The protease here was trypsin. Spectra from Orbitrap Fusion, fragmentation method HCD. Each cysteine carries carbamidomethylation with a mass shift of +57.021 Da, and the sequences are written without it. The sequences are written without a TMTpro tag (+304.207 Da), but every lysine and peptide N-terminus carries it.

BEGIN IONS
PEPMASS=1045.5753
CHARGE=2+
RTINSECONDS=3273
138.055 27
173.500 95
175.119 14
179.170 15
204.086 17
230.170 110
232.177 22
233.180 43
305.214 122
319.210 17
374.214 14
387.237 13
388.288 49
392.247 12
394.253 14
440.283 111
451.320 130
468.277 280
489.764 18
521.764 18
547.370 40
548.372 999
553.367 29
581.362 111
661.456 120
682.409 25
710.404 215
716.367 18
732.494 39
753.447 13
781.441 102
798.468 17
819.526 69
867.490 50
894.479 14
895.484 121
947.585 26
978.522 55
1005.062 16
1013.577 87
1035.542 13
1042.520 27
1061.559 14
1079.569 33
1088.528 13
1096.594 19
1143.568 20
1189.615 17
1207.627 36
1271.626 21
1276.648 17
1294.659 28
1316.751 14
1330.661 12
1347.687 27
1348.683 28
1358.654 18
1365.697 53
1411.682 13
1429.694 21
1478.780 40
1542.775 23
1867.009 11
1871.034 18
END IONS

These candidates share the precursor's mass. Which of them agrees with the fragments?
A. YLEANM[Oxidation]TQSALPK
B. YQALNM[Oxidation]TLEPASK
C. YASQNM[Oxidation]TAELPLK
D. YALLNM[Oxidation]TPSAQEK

A, that is, YLEANM[Oxidation]TQSALPK. The counts of b and y ions that match are 17 for A, 2 for B, 4 for C and 2 for D.

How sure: 99%
Identified fragments: 548.37 y2, 468.28 b1, 710.40 b3, 451.32 y1, 305.21 whole tag, 895.48 b5, 661.46 y3, 581.36 b2, 440.28 a1, 781.44 b4, 1013.58 parent-CH4SO++, 819.53 y5, 978.52 b6-CH4SO, 1365.70 b10-CH4SO, 867.49 a5, 1478.78 b11-CH4SO, 732.49 y4, 1207.63 b8-CH4SO, 1079.57 b7-CH4SO, 553.37 a2, 1294.66 b9-CH4SO, 1042.52 b6, 947.59 y6, 682.41 a3, 1542.78 b11, 1429.69 b10, 1271.63 b8, 1143.57 b7, 1358.65 b9, 1316.75 y10-CH4SO, 1411.68 b10-H2O, 753.45 a4, 1330.66 a9